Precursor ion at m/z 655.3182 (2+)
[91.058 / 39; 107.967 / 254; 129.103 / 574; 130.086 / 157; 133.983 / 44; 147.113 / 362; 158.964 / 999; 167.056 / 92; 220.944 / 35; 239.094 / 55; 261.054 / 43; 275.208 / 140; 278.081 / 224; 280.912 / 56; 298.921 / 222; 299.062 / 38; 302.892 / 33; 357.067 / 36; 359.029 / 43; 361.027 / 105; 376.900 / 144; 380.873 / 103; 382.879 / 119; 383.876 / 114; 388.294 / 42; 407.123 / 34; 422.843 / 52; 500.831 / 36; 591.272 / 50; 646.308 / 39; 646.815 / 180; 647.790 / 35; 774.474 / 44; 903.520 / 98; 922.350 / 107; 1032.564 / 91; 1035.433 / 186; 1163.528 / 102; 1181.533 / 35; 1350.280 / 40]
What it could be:
1. M(+31.99)NEEKEELKK (probable, 90%)
Mods: dioxidation on M1; Chemical formula: C53H92N14O22S; Share of listed intensity explained: 42%; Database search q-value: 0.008; Protein: TNFAIP3-interacting protein 1 (TNIP1, Q15025); Precursor neutral mass: 1308.622 Da
Peaks accounted for: y1-H2O at 129.103, y1 at 147.113, b2 at 278.081, b8 at 1035.433, y1-NH3 at 130.086, y2 at 275.208, b7 at 922.350, b9 at 1163.528, y7 at 903.520, y8 at 1032.564, y6 at 774.474, b2-NH3 at 261.054, y3 at 388.294, b3 at 407.123

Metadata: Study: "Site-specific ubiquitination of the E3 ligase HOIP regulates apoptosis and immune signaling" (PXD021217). Taxon: Homo sapiens. The sample: strain: HEK293T; material: cells; extract: GST-linear TUBE pulldown, in-gel tryptic digest. Protein digestion was performed with trypsin. Run on Q Exactive, fragmented with HCD.